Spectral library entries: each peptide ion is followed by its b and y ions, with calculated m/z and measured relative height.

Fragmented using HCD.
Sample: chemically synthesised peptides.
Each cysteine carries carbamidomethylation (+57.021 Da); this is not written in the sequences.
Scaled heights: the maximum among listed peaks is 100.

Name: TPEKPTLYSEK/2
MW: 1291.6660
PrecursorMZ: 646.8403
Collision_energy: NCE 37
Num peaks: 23
147.113 26 y1+
199.108 51 b2+
276.155 10 y2+
277.153 3 b5++
328.150 18 b3+
363.187 33 y3+
419.221 3 y7++
456.245 7 b4+
483.269 7 y8++
526.251 28 y4+
547.790 1 y9++
553.298 1 b5+
596.316 16 y10++
639.335 13 y5+
654.346 1 b6+
740.383 10 y6+
767.430 5 b7+
837.435 100 y7+
930.493 3 b8+
965.530 22 y8+
1017.525 2 b9+
1094.573 13 y9+
1191.626 2 y10+

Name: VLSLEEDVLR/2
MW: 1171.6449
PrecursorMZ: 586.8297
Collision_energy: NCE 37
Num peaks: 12
175.119 16 y1+
213.160 35 b2+
288.203 6 y2+
300.192 26 b3+
387.271 22 y3+
413.276 3 b4+
502.298 12 y4+
631.341 22 y5+
760.384 34 y6+
873.468 21 y7+
960.500 100 y8+
1073.584 9 y9+

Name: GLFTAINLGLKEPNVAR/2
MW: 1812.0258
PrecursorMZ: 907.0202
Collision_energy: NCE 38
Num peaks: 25
171.113 13 b2+
175.119 19 y1+
246.156 8 y2+
318.181 14 b3+
345.224 3 y3+
419.229 11 b4+
459.267 3 y4+
490.266 15 b5+
492.285 1 y9++
548.827 3 y10++
556.320 100 y5+
603.350 4 b6+
605.849 6 y11++
662.391 4 y12++
685.363 26 y6+
697.909 3 y13++
748.433 4 y14++
813.458 32 y7+
926.542 15 y8+
983.563 82 y9+
1096.647 30 y10+
1210.690 62 y11+
1323.774 26 y12+
1394.811 14 y13+
1495.859 9 y14+

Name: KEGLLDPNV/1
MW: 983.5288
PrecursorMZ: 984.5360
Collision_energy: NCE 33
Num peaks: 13
232.129 4 y2+
258.145 9 b2+
315.166 3 b3+
329.182 33 y3+
428.250 12 b4+
444.209 8 y4+
541.334 23 b5+
557.293 1 y5+
656.361 100 b6+
727.398 1 y7+
753.414 1 b7+
856.441 1 y8+
867.457 4 b8+

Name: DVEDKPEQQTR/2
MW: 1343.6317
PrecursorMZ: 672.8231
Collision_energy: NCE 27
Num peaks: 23
175.119 3 y1+
215.103 20 b2+
276.167 2 y2+
344.145 8 b3+
379.693 1 y6++
404.225 3 y3+
443.741 26 y7++
459.172 15 b4+
501.254 22 y8++
532.284 6 y4+
565.775 27 y9++
587.267 5 b5+
615.310 25 y10++
661.326 3 y5+
684.320 1 b6+
758.379 100 y6+
813.362 2 b7+
886.474 8 y7+
941.421 1 b8+
1001.501 8 y8+
1069.480 1 b9+
1130.544 5 y9+
1170.527 1 b10+

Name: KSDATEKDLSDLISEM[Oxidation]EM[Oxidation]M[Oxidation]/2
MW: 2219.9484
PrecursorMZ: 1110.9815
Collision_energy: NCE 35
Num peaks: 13
166.053 59 y1+
313.089 100 y2+
442.131 14 y3+
503.246 11 b5+
589.167 24 y4+
632.289 17 b6+
760.384 28 b7+
875.411 17 b8+
988.495 20 b9+
1075.527 13 b10+
1190.554 16 b11+
1303.638 25 b12+
1416.722 15 b13+

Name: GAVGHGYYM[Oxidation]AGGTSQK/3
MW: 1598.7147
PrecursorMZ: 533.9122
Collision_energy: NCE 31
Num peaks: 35
129.066 9 b2+
147.113 8 y1+
228.134 3 b3+
232.129 1 y4++
275.171 6 y2+
285.156 1 b4+
289.151 1 y6++
321.653 1 b7++
324.669 4 y7++
362.203 12 y3+
398.187 9 y8++
403.185 11 b8++
422.215 6 b5+
463.251 5 y4+
476.703 23 b9++
479.236 4 b6+
479.719 4 y9++
512.221 4 b10++
520.273 31 y5+
540.732 1 b11++
569.243 1 b12++
577.294 96 y6+
619.767 1 b13++
642.299 22 b7+
648.331 100 y7+
658.290 6 y12++
686.801 9 y13++
736.335 14 y14++
795.367 10 y8+
805.363 46 b8+
952.398 8 b9+
958.430 2 y9+
1023.435 1 b10+
1137.478 1 b12+
1178.515 2 y11+